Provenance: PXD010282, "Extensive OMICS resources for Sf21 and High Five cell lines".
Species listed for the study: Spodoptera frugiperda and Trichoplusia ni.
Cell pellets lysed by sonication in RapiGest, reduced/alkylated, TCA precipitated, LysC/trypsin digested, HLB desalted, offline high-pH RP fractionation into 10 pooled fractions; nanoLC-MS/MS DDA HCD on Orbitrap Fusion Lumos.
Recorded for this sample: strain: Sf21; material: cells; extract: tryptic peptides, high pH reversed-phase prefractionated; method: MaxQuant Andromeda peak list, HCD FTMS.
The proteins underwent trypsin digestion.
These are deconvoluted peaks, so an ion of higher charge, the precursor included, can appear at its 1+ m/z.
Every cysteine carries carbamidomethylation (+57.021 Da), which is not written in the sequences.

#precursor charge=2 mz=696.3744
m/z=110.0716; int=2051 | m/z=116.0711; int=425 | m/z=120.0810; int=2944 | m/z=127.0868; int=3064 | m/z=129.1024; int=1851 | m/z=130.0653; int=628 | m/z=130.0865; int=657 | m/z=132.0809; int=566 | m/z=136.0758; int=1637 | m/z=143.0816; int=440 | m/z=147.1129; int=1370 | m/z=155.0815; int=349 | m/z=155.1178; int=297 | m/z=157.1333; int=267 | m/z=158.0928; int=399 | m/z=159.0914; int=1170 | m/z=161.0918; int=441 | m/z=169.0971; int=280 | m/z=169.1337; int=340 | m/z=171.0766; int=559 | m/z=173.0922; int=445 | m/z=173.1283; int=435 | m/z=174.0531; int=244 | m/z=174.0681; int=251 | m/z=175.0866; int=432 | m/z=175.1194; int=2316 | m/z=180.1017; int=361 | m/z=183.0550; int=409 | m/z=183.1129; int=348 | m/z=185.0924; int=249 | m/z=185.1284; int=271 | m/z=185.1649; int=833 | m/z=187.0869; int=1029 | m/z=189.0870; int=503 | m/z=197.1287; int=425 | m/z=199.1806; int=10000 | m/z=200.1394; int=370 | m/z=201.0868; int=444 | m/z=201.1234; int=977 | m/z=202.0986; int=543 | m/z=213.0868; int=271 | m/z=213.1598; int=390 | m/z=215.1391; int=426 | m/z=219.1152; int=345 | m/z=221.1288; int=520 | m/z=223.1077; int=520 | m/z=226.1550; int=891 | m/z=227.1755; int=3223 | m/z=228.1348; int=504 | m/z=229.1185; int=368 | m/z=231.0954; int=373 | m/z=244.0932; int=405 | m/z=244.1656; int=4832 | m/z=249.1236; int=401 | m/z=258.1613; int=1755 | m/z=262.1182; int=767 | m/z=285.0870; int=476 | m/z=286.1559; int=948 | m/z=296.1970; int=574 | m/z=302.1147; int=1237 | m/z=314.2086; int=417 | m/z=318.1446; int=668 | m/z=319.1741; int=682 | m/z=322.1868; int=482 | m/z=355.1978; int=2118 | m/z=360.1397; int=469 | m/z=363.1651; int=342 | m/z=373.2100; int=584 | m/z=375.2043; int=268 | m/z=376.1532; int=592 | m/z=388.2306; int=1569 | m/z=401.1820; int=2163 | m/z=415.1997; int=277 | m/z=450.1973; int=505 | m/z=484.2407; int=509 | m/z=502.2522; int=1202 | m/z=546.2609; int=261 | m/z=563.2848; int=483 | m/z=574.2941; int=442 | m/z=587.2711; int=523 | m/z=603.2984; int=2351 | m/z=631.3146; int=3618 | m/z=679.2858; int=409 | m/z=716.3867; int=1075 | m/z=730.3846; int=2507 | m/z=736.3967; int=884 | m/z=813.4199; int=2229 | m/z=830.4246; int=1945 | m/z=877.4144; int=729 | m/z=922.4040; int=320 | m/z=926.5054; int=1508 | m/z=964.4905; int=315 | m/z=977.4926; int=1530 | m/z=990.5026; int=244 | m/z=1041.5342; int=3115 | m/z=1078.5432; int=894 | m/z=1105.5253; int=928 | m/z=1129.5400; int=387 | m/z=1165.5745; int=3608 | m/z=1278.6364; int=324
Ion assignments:
F immonium	120.0810
y1-H2O	129.1024
y1-NH3	130.0865
y1	147.1129
internal-ST-CO	161.0918
internal-ST-H2O	171.0766
internal-LS-CO	173.1283
internal-LS-H2O	183.1129
internal-ST	189.0870
internal-LT-H2O	197.1287
a2	199.1806
internal-NL-CO	200.1394
internal-LS	201.1234
internal-TE-H2O	213.0868
internal-LT	215.1391
internal-TF-CO	221.1288
y2-H2O	226.1550
b2	227.1755
internal-NL	228.1348
internal-TE	231.0954
y2	244.1656
internal-TF	249.1236
internal-FN	262.1182
b3-H2O	296.1970
b3	314.2086
y3-H2O	355.1978
internal-TEE	360.1397
internal-TFN	363.1651
y3	373.2100
internal-FNL	375.2043
internal-STFN	450.1973
y4-H2O	484.2407
y4	502.2522
y5	603.2984
y11-NH3++	631.3146
y6	716.3867
y7	830.4246
y8	977.4926
y9	1078.5432
y10	1165.5745
Assignment: LLSTFNLTEEPK
Chance of being right: 0.99
Modified residues: none | Bond coverage: 10 of 11 | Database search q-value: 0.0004 | Stretches of unproven order: none